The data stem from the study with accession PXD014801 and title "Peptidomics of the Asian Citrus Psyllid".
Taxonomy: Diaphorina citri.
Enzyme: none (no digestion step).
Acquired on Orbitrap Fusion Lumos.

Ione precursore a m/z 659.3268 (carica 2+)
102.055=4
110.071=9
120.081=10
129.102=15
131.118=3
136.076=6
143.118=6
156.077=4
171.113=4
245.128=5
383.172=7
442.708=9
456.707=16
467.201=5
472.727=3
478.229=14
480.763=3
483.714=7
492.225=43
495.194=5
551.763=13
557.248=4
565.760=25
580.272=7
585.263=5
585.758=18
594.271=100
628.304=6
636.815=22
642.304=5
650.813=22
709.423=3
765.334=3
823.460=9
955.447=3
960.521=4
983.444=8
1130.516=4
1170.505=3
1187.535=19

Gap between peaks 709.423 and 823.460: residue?
The gap comes to 114.037. The residue that fits is asparagine (N), residue mass 114.043.

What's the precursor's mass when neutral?
In daltons, 1316.639, from (m/z − 1.00728) × 2.

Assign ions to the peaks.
{"131.118": "y1 +I-(-0.98)", "709.423": "y6", "823.460": "y7 +N", "960.521": "y8 +H", "480.763": "y8²⁺", "495.194": "b5", "765.334": "b7 +NR", "383.172": "b7²⁺", "456.707": "b8²⁺ +F", "983.444": "b9 +A", "492.225": "b9²⁺", "1130.516": "b10 +F", "565.760": "b10²⁺", "1187.535": "b11 +G", "594.271": "b11²⁺", "483.714": "b9-NH3²⁺", "557.248": "b10-NH3²⁺", "1170.505": "b11-NH3", "585.263": "b11-H2O²⁺", "585.758": "b11-NH3²⁺", "467.201": "a5", "955.447": "a9", "650.813": "precursor-NH3²⁺", "102.055": "imm. E", "110.071": "imm. H", "120.081": "imm. F"}

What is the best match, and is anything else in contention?
GGENHNRFAFGI-(-0.98)
Conf.: 99%

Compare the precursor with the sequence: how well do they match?
Taking 659.3260 as the calculated m/z, the error equals +1.2 ppm.

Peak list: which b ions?
b5, b7, b8, b9, b10 and b11.